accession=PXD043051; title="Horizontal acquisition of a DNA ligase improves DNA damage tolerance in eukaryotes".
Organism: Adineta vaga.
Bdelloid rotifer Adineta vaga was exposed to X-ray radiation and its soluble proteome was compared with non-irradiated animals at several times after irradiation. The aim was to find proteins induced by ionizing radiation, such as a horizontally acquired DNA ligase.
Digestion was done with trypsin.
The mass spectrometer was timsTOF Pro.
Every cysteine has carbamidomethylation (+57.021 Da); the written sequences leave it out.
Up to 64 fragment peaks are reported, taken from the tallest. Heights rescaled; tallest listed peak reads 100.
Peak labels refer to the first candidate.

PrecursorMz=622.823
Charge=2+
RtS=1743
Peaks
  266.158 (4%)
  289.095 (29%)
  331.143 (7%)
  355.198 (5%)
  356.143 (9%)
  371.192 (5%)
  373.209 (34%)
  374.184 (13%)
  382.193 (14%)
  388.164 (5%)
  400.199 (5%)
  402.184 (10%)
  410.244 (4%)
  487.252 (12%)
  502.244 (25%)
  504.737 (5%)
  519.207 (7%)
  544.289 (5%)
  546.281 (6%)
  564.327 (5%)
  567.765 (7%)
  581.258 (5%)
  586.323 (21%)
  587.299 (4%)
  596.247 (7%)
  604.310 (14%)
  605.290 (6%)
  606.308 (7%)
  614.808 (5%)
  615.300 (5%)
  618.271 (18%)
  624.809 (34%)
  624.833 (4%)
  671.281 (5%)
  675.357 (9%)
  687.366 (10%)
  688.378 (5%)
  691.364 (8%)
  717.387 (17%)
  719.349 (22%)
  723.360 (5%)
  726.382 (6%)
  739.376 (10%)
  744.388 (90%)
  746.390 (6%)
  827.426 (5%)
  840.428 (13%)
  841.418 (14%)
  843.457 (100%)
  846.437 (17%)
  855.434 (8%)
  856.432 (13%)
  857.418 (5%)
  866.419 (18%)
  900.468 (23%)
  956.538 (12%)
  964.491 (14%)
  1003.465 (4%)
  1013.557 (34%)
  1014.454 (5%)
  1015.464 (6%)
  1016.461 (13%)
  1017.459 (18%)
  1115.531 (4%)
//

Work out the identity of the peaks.
- 289.095: b3+
- 331.143: internal-CGI
- 355.198: y3-H2O+
- 373.209: y3+
- 374.184: a4+
- 402.184: b4+
- 487.252: y4+
- 586.323: y5+
- 587.299: y11++
- 687.366: y6+
- 726.382: y7-H2O+
- 744.388: y7+
- 843.457: y8+
- 956.538: y9+
- 1013.557: y10+

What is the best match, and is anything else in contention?
ACGIVGTVNPEK
Certainty: 99%

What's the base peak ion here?
You are looking at y8+ at m/z 843.457, which corresponds to the last 8 residues (VGTVNPEK), charge 1+.

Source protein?
Superoxide dismutase [Cu-Zn] (OXD698_LOCUS3272, A0A818JKV8, Adineta steineri), residues 177 to 188 (shared; other genes: 4).